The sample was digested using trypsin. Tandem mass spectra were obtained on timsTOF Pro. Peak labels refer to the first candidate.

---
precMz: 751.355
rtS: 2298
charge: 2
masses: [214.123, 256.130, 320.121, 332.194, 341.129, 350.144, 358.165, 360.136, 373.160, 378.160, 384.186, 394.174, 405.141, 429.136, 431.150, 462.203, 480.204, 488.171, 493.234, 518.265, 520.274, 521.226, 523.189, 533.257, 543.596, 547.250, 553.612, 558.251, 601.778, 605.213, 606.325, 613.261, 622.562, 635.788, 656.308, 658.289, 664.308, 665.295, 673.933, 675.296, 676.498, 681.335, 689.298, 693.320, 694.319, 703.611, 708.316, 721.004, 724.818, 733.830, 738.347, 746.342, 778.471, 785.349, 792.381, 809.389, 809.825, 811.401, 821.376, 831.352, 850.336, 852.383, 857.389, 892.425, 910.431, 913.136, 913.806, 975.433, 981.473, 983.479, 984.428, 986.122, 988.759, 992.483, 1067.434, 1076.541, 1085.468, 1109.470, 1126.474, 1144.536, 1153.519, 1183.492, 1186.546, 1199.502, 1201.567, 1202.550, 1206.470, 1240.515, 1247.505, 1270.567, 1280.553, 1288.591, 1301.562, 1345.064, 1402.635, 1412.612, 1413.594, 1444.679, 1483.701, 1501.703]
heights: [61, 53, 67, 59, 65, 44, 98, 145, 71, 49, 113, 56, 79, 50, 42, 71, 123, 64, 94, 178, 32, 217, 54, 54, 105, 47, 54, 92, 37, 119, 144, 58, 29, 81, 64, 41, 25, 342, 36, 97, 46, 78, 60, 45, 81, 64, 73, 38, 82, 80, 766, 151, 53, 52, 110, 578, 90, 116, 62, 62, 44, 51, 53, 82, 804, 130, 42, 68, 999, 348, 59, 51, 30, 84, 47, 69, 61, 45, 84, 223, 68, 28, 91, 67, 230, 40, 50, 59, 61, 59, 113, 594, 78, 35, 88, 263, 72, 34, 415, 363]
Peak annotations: y3 +QGK (332.194), y4 +W (518.265), y5 +Y (681.335), y6 +G (738.347), y7 +A (809.389), y8 +T (910.431), y9 +A (981.473), y10 +Y (1144.536), y11 +G (1201.567), y12 +S (1288.591), y13 +N (1402.635), b4 (358.165), b5 +Y (521.226), b7 +AT (693.320), b9 +AG (821.376), b10 +Y (984.428), y5-NH3 (664.308), y7-NH3 (792.381), y8-H2O (892.425), y12-H2O (1270.567), y12-H2O(2+) (635.788), b7-H2O (675.296), b8-H2O (746.342), b12-H2O (1280.553), a5 (493.234), precursor (1501.703)
ID: VNSGYATAGYWQGK, 99%
Mods: none; Elemental formula: C68H96N18O21; Calculated monoisotopic mass: 1500.6997 Da; Explained intensity: 51%; Neutral mass: 1500.695 Da; Stretches of unproven order: Q12-K14